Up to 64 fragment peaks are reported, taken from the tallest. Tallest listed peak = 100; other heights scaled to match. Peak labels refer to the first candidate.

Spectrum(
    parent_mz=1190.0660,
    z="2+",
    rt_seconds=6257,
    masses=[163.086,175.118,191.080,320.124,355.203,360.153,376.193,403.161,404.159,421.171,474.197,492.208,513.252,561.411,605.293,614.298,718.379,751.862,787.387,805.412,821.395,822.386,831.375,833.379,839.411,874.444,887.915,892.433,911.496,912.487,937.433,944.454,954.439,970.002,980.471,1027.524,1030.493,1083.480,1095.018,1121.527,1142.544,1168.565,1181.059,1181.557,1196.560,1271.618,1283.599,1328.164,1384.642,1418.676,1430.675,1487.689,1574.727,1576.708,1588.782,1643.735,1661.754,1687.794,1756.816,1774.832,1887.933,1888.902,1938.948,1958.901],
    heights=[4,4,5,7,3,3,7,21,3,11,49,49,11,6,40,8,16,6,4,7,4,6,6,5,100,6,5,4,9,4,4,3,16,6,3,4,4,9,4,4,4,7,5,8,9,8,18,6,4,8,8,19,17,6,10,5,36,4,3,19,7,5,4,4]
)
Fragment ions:
mz,ion
175.118,y1 +R
376.193,y3 +SN
513.252,y4 +H
614.298,y5 +T
839.411,y7 +PQ
954.439,y8 +D
1083.480,y9 +E
1196.560,y10 +L
1283.599,y11 +S
1430.675,y12 +F
1487.689,y13 +G
1574.727,y14 +S
1661.754,y15 +S
831.375,y15++
1774.832,y16 +L
887.915,y16++
1887.933,y17 +L
944.454,y17++
1030.493,y19++ +TA
1095.018,y20++ +E
191.080,b1 +(+43.01)-F
320.124,b2 +E
421.171,b3 +T
492.208,b4 +A
605.293,b5 +L
718.379,b6 +L
805.412,b7 +S
892.433,b8 +S
821.395,y7-H2O
822.386,y7-NH3
1643.735,y15-H2O
1756.816,y16-H2O
403.161,b3-H2O
474.197,b4-H2O
787.387,b7-H2O
874.444,b8-H2O
163.086,a1
1181.059,parent-H2O++
1181.557,parent-NH3++
Possible sequences:
#1 (+43.01)-FETALLSSGFSLEDPQTHSNR, probability 99%
PTMs: carbamylation on the N-terminus; Formula: C102H155N29O37; Explained intensity: 81%; Protein match: Heat shock protein HSP 90-beta (HSP90AB1, P08238); Position in protein: 659-679; Species: Homo sapiens

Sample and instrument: This one is from Homo sapiens. Recorded for this sample: strain: NB4; material: cells; medium: RPMI-1640; method: label-free nanoLC-MS/MS, Q Exactive, Top10 HCD. Fragmentation = HCD.